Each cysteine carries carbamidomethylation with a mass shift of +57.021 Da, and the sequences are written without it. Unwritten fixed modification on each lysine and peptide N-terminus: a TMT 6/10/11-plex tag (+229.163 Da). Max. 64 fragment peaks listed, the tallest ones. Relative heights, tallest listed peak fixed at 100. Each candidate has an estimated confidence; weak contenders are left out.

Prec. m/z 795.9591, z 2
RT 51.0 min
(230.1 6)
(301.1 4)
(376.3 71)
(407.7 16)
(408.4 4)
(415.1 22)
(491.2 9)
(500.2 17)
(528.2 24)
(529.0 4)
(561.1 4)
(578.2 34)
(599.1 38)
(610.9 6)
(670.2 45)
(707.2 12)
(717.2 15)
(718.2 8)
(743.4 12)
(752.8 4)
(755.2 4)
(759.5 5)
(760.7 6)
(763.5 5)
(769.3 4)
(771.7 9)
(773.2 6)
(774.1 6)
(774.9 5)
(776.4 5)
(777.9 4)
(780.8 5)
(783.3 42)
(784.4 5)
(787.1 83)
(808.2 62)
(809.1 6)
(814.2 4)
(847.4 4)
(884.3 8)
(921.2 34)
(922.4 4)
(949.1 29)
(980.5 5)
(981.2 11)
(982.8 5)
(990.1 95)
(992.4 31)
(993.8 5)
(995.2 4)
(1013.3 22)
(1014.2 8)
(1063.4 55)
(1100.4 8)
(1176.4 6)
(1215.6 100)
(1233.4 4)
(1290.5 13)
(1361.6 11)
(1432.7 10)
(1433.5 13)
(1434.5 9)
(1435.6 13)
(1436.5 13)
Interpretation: ANIAAITESDK (near certain)
Modifications: only the fixed ones
Chemical formula: C63[13C]8H121N15[15N]2O23
Theoretical neutral mass: 1589.9030 Da
Mass error: +0.4 ppm
Intensity explained: 67%
Bond coverage: 10 of 10
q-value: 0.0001
Annotated peaks:
b10 1215.6
precursor-H2O++ 787.1
y1 376.3
y5 808.2
y8 1063.4
b5 670.2
b6 783.3
b4 599.1
y6 921.2
y3 578.2
y7 992.4
b3 528.2
b2 415.1
b8 1013.3
a3 500.2
y10 1290.5
y4 707.2
y2 491.2
b7 884.3
b8 iso1 1014.2
b9 1100.4
y5 iso1 809.1
y9 1176.4
b6 iso1 784.4
y3-NH3 561.1
y6 iso1 922.4
b1 301.1

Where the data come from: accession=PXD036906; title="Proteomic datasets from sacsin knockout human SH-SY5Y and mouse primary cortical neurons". Organism(s): Mus musculus. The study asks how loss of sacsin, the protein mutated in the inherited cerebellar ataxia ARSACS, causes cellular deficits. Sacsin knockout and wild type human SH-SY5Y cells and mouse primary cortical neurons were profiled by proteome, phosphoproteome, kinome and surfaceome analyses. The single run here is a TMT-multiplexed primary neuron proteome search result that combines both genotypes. For digestion, trypsin was used. The fragmentation method was CID. Low-resolution MS/MS; allow 0.5 m/z on fragment masses.